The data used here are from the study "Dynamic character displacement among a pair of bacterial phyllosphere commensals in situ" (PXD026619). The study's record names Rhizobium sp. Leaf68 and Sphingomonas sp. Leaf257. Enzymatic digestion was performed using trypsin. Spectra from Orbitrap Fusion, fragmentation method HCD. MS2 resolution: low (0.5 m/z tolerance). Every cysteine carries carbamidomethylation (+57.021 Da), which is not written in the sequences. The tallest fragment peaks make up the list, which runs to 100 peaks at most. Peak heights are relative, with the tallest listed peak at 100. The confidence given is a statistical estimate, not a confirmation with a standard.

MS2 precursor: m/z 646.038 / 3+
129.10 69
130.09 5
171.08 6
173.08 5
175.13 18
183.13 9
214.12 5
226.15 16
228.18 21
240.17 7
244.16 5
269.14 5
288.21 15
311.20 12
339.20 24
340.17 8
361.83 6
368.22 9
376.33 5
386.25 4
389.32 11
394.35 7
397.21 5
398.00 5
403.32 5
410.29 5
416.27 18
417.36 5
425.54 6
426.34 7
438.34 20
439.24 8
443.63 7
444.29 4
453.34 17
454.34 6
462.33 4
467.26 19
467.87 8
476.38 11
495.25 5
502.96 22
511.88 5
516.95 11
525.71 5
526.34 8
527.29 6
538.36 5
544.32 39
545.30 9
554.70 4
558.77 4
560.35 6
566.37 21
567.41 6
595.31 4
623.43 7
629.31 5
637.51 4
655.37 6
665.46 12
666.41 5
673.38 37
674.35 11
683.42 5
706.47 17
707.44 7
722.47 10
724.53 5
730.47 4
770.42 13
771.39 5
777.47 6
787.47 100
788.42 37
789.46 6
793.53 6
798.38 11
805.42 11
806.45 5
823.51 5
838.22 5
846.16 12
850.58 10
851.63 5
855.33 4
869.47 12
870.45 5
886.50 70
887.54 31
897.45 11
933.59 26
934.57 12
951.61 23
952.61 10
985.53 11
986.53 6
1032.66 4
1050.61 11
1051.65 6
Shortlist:
1. KVPGAIVGAGTVVNEQQLR [very strong]
Modified residues: none
Chemical formula: C84H146N26O26
Explained intensity: 59%
Bond coverage: 15 of 18
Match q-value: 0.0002
Protein: 2-dehydro-3-deoxy-phosphogluconate aldolase (eda, A0ABU5LP26)
Protein positions: 58-76
Order not shown by the fragments: K1-V2, P3-A5
Marked peaks:
y6	787.47
y7	886.50
y4	544.32
y5	673.38
y6 13C	788.42
y7 13C	887.54
b11-H2O	933.59
b11	951.61
b2	228.18
b6	566.37
b11-H2O++	467.26
y3	416.27
y1	175.13
b5	453.34
y2	288.21
y6-NH3	770.42
b11-H2O 13C	934.57
y17-H2O++	846.16
b7	665.46
y7-NH3	869.47
b12-H2O++	516.95
b11++	476.38
b12	1050.61
y8	985.53
y5 13C	674.35
b11 13C	952.61
b8	722.47
b10	850.58
y4 13C	545.30
b6 13C	567.41
b5 13C	454.34
y8 13C	986.53
y5-H2O	655.37
b9	793.53
b12 13C	1051.65
b10 13C	851.63
b7 13C	666.41
y7-NH3 13C	870.45
y3 13C	417.36
y6-NH3 13C	771.39
b12-H2O	1032.66